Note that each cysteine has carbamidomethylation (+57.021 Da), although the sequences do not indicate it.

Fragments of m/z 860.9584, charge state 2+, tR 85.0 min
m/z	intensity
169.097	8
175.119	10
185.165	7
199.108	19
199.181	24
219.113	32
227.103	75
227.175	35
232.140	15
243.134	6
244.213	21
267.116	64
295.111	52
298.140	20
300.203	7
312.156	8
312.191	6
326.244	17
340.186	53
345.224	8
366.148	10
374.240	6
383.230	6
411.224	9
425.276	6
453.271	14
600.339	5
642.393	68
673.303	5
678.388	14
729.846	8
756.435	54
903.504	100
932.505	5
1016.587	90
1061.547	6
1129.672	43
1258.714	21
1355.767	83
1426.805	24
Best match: YMAPEILFNPSLIGR - confident
Modified residues: none | Calculated mass: 1719.9018 Da | Mass error: +0.3 ppm | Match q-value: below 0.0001 | Observed mass: 1719.902 Da | Order not shown by the fragments: Y1-M2, P10-L12
Peak assignments:
175.119: y1
232.140: y2
345.224: y3
642.393: y6
756.435: y7
903.504: y8
1016.587: y9
1129.672: y10
1258.714: y11
1355.767: y12
678.388: y12^2
1426.805: y13
295.111: b2
366.148: b3
267.116: a2
169.097: int AP
199.108: int PE-CO
199.181: int IL-CO
227.103: int PE
227.175: int IL
243.134: int EI
298.140: int APE
340.186: int PEI
411.224: int APEI
453.271: int PEIL
600.339: int PEILF

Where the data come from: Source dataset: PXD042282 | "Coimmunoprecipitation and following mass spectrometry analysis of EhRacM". The sample originates from Entamoeba histolytica HM-1:IMSS. Experimental condition: strain: HM-1:IMSS; material: trophozoites; genotype: empty vector (pEhEx-HA mock); treatment: DSP crosslinking; medium: BIS medium; extract: anti-HA co-immunoprecipitation eluate. For digestion, trypsin was used. These spectra were measured on Orbitrap Fusion Lumos.